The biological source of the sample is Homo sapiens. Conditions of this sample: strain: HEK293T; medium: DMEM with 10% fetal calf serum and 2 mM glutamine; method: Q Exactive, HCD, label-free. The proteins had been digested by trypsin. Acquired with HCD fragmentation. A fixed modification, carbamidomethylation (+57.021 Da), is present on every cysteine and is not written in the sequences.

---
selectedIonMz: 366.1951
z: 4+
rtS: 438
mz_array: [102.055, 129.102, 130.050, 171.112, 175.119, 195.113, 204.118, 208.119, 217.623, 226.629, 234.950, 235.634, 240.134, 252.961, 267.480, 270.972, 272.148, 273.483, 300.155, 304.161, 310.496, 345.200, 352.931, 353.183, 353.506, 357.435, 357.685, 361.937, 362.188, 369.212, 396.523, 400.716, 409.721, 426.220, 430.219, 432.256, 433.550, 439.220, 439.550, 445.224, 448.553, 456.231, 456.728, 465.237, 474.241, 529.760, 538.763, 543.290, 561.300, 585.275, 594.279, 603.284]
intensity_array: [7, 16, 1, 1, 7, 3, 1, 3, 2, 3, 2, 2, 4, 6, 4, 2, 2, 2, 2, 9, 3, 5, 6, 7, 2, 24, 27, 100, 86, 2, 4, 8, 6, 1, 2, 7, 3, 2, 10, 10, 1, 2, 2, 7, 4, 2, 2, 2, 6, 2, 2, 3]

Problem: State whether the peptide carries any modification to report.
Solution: Nope.

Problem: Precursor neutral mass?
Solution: Neutral mass = 4 × (m/z − 1.00728) = 1460.751 Da.

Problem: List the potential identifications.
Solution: KKEEEEKEKER
P(correct): 99%
Competing matches: none close

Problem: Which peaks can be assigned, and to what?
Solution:
102.055	immonium E
129.102	b2^2
175.119	y1
208.119	y3-NH3^2
272.148	y4-H2O^2
273.483	y6^3
304.161	y2
345.200	y5^2
361.937	parent-NH3^4
362.188	parent-NH3^4 13C
369.212	b3-NH3
400.716	y6-H2O^2
409.721	y6^2
432.256	y3
445.224	y10^3
465.237	y7-H2O^2
474.241	y7^2
529.760	y8-H2O^2
538.763	y8^2
543.290	y4-H2O
561.300	y4
594.279	y9-H2O^2
603.284	y9^2

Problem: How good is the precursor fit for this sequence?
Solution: Calculated m/z 366.1940 implies an error of +2.9 ppm.